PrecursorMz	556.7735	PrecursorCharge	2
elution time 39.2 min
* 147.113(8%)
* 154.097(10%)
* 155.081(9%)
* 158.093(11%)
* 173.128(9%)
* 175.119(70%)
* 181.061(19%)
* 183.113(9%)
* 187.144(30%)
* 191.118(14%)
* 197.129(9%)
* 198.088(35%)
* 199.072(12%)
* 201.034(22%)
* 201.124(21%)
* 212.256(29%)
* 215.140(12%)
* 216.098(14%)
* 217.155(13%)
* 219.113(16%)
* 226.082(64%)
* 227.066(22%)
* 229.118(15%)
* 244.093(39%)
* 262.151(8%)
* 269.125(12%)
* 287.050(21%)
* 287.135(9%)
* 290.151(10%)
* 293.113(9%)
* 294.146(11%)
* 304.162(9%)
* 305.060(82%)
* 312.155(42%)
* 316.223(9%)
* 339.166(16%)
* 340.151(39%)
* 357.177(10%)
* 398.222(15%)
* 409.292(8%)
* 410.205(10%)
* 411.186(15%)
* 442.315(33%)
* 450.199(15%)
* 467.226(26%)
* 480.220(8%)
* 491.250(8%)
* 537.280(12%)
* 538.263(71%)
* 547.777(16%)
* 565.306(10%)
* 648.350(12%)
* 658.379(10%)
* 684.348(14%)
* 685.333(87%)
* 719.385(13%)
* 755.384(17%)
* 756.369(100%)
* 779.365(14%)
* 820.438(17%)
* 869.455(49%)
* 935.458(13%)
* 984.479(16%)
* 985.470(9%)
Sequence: QDIAFAYQ[Deamidated]R, probability 0.99
PTMs: deamidation on Q8 | Elemental formula: C50H73N13O16 | Monoisotopic mass: 1111.5298 Da | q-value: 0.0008 | Source protein: Annexin A2 (ANXA2, P07355) | Protein positions: 69-77 | Stretches of unproven order: none
What each peak is: 175.119 [y1], 304.162 [y2], 467.226 [y3], 538.263 [y4], 685.333 [y5], 756.369 [y6], 869.455 [y7], 984.479 [y8], 244.093 [b2], 357.177 [b3], 158.093 [y1-NH3], 287.135 [y2-NH3], 450.199 [y3-NH3], 226.082 [b2-H2O], 227.066 [b2-NH3], 339.166 [b3-H2O], 340.151 [b3-NH3], 410.205 [b4-H2O], 411.186 [b4-NH3], 216.098 [a2], 191.118 [int AF-CO], 201.124 [int DI-CO], 219.113 [int AF], 229.118 [int DI], 290.151 [int AFA], 293.113 [int YQ[Deamidated]]

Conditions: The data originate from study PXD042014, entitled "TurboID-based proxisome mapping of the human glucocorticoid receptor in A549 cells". The sample is from Homo sapiens. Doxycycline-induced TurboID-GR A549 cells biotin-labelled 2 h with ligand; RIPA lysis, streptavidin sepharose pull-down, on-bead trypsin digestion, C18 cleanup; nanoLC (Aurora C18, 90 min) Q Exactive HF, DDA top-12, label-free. The sample: strain: A549; material: cells; extract: streptavidin pull-down of biotinylated proteins. Protease used: trypsin. Instrument: Q Exactive HF, HCD.